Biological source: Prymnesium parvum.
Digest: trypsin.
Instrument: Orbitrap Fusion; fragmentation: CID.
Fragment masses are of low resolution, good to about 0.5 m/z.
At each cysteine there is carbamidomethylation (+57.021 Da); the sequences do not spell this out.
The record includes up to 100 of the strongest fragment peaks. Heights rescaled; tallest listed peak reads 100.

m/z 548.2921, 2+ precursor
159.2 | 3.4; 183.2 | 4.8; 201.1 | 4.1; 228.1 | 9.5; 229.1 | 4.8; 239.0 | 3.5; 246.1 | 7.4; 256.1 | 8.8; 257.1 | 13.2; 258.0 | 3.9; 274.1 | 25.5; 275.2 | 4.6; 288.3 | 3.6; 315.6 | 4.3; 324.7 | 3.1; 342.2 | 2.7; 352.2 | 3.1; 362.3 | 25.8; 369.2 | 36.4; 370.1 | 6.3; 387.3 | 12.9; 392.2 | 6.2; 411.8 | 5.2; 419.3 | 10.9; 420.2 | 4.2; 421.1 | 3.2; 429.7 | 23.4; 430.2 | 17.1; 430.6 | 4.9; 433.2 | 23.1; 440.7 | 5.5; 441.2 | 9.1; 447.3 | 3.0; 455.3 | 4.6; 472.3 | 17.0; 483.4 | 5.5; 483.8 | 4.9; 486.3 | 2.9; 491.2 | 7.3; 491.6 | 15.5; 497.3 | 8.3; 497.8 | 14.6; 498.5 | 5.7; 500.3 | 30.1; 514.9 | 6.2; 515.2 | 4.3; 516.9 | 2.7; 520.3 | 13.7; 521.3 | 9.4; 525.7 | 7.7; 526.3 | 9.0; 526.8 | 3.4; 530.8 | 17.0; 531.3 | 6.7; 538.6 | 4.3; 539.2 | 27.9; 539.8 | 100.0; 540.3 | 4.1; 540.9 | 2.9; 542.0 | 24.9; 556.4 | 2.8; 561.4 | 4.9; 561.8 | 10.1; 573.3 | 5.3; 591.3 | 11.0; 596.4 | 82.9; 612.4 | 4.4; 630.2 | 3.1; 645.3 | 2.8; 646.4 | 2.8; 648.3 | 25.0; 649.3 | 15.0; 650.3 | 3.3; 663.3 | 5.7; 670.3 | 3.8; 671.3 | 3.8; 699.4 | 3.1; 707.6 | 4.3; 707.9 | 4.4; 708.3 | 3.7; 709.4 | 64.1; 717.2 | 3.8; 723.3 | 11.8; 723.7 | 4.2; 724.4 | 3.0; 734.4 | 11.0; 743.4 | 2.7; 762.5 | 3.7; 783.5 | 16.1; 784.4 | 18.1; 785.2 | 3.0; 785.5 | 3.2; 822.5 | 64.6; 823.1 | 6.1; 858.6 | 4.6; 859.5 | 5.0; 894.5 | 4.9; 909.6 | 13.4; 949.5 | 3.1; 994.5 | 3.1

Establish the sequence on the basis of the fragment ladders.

The precursor at m/z 548.2921, charge 2+, has a neutral mass of 1094.570 Da.

The y-ion series, read from the C-terminus, with a start of 19.018 (water plus a proton):
y2 275.2: +256.2 = perhaps K/Q + K/Q
y3 362.3: +87.1 = S
y4 433.2: +70.9 = A
y5 596.4: +163.2 = Y
y6 709.4: +113.0 = L/I
y7 822.5: +113.1 = L/I
y8 909.6: +87.1 = S
The last y ion falls 186.0 short of MH+, which corresponds to W

From a start of one proton (1.007), the b ions read from the N-terminal end:
b2 274.1: +273.1 = a gap consistent with C(+57.02) + L/I, or S + W
b3 387.3: +113.2 = L/I
b4 500.3: +113.0 = L/I
b5 663.3: +163.0 = Y
b6 734.4: +71.1 = A
b8 949.5: +215.1 = a gap consistent with K/Q + S, or N + T
Difference between MH+ less water and the last b ion: 128.1 = K/Q

Between the cleavages of b 949.5 and y 275.2, by the precursor mass: 128.1 = K/Q

The peptide assignment is WSLIYASQK, for which the calculated mass is 1094.576 Da. Telling L from I or K from Q takes more than these masses.

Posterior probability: 99%
Ions assigned:
- 246.1: a2
- 256.1: b2-H2O
- 274.1: b2
- 275.2: y2
- 362.3: y3
- 369.2: b3-H2O
- 370.1: b3-H2O isotope
- 387.3: b3
- 433.2: y4
- 472.3: a4
- 500.3: b4
- 539.8: precursor-H2O++
- 596.4: y5
- 663.3: b5
- 709.4: y6
- 734.4: b6
- 822.5: y7
- 909.6: y8
- 949.5: b8